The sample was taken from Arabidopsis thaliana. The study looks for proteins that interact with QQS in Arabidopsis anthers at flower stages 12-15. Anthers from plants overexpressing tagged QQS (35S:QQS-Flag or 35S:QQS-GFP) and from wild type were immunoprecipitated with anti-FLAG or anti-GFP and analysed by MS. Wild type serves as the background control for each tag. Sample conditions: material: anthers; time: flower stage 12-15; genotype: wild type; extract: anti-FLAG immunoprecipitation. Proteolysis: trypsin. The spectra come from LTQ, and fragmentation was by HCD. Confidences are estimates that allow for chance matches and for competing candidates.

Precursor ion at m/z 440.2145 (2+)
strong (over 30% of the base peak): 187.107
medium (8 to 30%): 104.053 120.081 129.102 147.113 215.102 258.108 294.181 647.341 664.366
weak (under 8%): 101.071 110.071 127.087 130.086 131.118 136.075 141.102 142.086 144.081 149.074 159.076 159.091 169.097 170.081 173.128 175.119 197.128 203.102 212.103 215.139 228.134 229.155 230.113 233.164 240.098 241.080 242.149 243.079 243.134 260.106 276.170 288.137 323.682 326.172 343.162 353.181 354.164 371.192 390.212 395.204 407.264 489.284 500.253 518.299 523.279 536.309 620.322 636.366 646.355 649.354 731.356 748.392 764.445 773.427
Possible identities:
  MQMVGWK | 0.90
Modified residues: none | Precursor error: +0.2 ppm | Intensity explained: 19% | Backbone bonds with an ion: 5 of 6 | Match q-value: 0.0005 | Order taken from the database: G5-W6
Identified fragments: {"y(1)+": 147.113, "y(1)-H2O+": 129.102, "immonium M": 104.053, "y(1)-NH3+": 130.086, "immonium Q": 101.071, "y(5)+": 620.322, "y(3)+": 390.212, "b(2)+": 260.106, "immonium W": 159.091, "y(6)-NH3+": 731.356, "y(4)+": 489.284, "y(6)+": 748.392, "b(2)-NH3+": 243.079}
Probably co-isolated: DVQEIFK, 2+, precursor 439.73. Ions: b(2)+ 215.102, y(2)+ 294.181, b(3)+ 343.162, y(3)+ 407.264, y(4)+ 536.309, y(5)+ 664.366